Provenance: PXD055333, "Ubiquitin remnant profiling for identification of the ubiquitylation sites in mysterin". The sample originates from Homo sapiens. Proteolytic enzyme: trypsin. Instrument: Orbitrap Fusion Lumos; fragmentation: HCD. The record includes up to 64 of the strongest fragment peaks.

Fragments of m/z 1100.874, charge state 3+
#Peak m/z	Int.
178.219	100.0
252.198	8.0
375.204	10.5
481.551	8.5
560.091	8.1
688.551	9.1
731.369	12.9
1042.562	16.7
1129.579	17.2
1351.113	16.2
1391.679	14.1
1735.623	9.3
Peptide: FLNILDQVC[Carbamidomethyl]IQC[Carbamidomethyl]YK[GG]DFSPTIIEDQAR
Assignment confidence: 0.60
Other contenders: none close
Observed mass: 3299.600 Da
Assignments:
- b3, 375.20
- y6, 731.37
- y9, 1042.56
- y10, 1129.58
- y12, 1391.68